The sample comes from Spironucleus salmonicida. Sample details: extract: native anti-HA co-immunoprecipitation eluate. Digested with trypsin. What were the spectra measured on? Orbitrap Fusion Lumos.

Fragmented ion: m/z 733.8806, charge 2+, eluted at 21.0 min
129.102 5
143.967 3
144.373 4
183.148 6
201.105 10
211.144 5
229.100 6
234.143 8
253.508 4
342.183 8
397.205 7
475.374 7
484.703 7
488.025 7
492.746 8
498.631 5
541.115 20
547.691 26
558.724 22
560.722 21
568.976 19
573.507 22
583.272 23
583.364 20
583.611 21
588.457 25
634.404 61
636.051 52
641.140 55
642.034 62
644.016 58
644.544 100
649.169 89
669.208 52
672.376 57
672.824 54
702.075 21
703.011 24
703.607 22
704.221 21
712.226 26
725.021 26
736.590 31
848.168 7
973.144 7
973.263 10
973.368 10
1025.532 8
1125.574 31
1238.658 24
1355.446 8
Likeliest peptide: MPLTEEQKLYSK - strong
Mods: none
Elemental formula: C65H107N15O21S
Calculated monoisotopic mass: 1465.7487 Da
Explained intensity: 8%
Cleavages seen: 4 of 11
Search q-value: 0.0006
Source protein: SNF2 family chromodomain helicase-DNA-binding protein (SS50377_12970, V6M1F1)
Residues: 1073-1084
Protein's organism: Spironucleus salmonicida
Neutral mass: 1465.747 Da
Order taken from the database: M1-P2, T4-L9, S11-K12
Peak annotations: 1125.574 [y9], 1238.658 [y10], 201.105 [a2], 342.183 [b3], 234.143 [y2], 397.205 [y3], 229.100 [b2], 129.102 [y1-H2O]